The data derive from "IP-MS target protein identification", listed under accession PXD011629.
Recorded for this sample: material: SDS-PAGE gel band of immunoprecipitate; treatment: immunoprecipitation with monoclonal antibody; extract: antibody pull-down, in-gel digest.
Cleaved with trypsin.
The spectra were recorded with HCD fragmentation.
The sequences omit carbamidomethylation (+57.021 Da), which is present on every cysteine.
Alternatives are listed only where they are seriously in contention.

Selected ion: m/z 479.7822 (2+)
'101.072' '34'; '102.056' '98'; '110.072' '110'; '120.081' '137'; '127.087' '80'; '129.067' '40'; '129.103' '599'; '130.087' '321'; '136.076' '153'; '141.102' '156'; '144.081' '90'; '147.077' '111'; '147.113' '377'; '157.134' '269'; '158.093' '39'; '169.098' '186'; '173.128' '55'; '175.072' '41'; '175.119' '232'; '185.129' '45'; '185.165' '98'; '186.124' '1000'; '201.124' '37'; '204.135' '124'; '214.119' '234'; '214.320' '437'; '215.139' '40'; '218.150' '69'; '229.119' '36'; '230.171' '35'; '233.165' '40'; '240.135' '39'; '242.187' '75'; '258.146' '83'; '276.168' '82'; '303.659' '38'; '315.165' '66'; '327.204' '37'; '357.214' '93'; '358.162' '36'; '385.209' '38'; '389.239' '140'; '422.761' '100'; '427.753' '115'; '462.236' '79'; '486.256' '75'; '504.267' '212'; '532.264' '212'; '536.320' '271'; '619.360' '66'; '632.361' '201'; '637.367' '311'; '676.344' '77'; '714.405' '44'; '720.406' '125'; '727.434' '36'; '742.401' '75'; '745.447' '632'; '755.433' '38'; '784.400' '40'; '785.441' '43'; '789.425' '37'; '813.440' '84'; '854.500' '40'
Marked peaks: 147.113 (y1 +K), 389.239 (y3 +LE), 504.267 (y4 +D), 632.361 (y5 +K), 745.447 (y6 +L), 422.761 (y7²⁺ +V), 214.119 (b2 +NV), 327.204 (b3 +L), 129.103 (y1-H2O), 130.087 (y1-NH3), 258.146 (y2-H2O), 486.256 (y4-H2O), 727.434 (y6-H2O), 186.124 (a2), 357.214 (int(LKD)), 358.162 (int(DLE)), 102.056 (Imm-E)
Peptide candidates:
1) NVLKDLEK (firm)
Elemental formula: C42H75N11O14
Calculated monoisotopic mass: 957.5495 Da
Precursor mass error: +0.4 ppm
Cleavages seen: 6 of 7
Species: Homo sapiens
Precursor neutral mass: 957.550 Da